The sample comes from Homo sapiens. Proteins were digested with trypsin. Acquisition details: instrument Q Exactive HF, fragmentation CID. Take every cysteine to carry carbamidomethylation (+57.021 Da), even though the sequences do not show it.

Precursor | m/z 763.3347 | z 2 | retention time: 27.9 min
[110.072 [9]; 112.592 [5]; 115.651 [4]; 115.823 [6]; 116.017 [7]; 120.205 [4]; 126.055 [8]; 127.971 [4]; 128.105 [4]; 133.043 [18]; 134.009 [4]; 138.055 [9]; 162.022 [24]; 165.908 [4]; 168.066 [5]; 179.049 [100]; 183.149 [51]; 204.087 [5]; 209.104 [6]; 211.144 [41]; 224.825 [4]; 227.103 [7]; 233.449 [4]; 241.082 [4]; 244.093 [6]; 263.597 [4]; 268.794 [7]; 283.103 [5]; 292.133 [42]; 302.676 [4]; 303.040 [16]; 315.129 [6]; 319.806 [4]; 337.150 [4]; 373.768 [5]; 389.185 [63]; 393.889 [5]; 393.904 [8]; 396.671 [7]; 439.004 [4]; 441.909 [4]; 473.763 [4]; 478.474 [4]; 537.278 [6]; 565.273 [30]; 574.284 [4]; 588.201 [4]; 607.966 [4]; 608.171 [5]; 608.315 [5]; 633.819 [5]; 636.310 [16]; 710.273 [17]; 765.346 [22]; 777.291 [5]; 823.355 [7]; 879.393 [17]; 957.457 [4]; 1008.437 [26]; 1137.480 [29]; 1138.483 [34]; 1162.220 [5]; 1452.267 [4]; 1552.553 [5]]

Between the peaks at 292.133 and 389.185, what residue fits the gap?
The residue mass of proline (P) is 97.053, which matches the gap of 97.052.

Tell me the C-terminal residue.
Residue: cysteine (C).

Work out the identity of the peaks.
179.049 (y1), 292.133 (y2), 389.185 (y3), 315.129 (b4), 565.273 (b6), 636.310 (b7), 765.346 (b8), 879.393 (b9), 1008.437 (b10), 1137.480 (b11), 537.278 (a6), 608.315 (a7), 183.149 (int(PL-CO)), 209.104 (int(HA)), 211.144 (int(PL)), 227.103 (int(EP)), 244.093 (int(EN)), 110.072 (immonium H), 133.043 (immonium C(cam)), 1138.483 (b11 iso1)

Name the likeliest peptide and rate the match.
AGADIHAENEEPLC (confidence 99%)

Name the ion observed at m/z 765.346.
Assignment for m/z 765.346: b8, i.e. the first 8 residues (AGADIHAE), charge 1+.

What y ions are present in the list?
y1, y2 and y3.

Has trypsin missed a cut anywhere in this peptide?
No site was missed.